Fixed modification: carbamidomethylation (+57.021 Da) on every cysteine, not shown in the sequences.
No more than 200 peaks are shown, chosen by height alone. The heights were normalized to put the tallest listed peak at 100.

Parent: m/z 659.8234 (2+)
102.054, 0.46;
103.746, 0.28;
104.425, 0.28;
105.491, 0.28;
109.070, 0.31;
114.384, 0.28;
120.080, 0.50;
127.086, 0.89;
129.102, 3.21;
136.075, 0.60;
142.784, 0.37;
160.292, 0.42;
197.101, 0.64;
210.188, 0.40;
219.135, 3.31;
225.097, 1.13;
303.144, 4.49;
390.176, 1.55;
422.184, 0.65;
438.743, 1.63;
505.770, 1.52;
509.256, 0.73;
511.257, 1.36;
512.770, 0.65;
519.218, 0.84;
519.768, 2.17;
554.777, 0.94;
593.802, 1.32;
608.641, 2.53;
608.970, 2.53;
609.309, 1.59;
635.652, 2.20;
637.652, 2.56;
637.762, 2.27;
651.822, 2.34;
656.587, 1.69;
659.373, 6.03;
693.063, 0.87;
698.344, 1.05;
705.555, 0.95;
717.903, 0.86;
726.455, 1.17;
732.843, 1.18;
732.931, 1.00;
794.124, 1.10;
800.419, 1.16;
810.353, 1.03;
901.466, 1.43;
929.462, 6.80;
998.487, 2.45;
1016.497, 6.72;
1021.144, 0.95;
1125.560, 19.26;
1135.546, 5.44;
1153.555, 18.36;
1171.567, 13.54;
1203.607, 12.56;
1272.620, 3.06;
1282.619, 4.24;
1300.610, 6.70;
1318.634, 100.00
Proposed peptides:
1) DARKETVESHF, 0.99
Explained intensity: 68% | Backbone bonds with an ion: 5 of 10 | Source protein: Mechanosensitive cation channel TMEM63A (TMEM63A, O94886) | Position in protein: 238-248 | Observed mass: 1317.632 Da
Interpreted peaks: Imm-E = 102.054, Imm-F = 120.080, y2 = 303.144, y3 = 390.176, y4 = 519.218, b7 = 800.419, a8 = 901.466, b8 = 929.462, b9-H2O = 998.487, b9 = 1016.497, a10 = 1125.560, b10-H2O = 1135.546, b10 = 1153.555, y10 = 1203.607, precursor = 1318.634

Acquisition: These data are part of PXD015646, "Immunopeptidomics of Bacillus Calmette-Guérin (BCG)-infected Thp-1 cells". Recorded for this sample: organism: Homo sapiens infected with Mycobacterium bovis BCG; strain: THP-1; material: macrophage-like cells (PMA-differentiated); treatment: infection with BCG-GFP; extract: HLA class I-bound peptides (W6/32 immunoprecipitation); fraction: pooled even HPLC fractions. No protease was added before measurement. Tandem mass spectra were obtained on Orbitrap Fusion Lumos.